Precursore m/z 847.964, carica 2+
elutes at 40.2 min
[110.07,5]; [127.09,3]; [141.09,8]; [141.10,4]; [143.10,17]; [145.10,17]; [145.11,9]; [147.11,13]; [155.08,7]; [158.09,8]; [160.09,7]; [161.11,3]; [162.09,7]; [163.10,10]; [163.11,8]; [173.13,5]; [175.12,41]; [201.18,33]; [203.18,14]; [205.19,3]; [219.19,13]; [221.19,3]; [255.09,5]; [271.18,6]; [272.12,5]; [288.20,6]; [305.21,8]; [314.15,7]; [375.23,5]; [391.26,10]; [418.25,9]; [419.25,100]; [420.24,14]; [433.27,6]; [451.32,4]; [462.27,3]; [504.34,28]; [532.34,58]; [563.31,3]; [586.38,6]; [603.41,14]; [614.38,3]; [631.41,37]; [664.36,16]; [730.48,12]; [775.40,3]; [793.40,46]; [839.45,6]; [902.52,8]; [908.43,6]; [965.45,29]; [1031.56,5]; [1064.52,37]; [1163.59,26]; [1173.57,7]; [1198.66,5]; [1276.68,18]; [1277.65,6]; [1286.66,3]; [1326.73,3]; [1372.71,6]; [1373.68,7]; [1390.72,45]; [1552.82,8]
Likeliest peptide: [iTRAQ8plex]-NLVVGDETTSSLR
Conf.: 0.99
PTMs: an iTRAQ 8-plex tag on the N-terminus
Calculated mass: 1693.9153 Da
Share of listed intensity explained: 62%
Bond coverage: 12 of 12
Taxon: Homo sapiens
Neutral mass: 1693.913 Da
Labelled peaks: 419.25 -> b1+ | 532.34 -> b2+ | 793.40 -> y7+ | 175.12 -> y1+ | 1064.52 -> y10+ | 631.41 -> b3+ | 965.45 -> y9+ | 504.34 -> a2+ | 1163.59 -> y11+ | 1276.68 -> y12+ | 664.36 -> y6+ | 603.41 -> a3+ | 730.48 -> b4+ | 391.26 -> a1+ | 902.52 -> b6+ | 305.21 -> cleaved tag | 158.09 -> y1-NH3+ | 908.43 -> y8+ | 839.45 -> prec-NH3++ | 271.18 -> y2-NH3+ | 288.20 -> y2+ | 272.12 -> VGD internal | 1031.56 -> b7+ | 375.23 -> y3+ | 563.31 -> y5+ | 614.38 -> b3-NH3+ | 775.40 -> y7-H2O+ | 462.27 -> y4+

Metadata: Species sampled: Homo sapiens. Experimental condition: material: uterosacral ligament connective tissue. Proteolysis: trypsin. Data were collected on Q Exactive.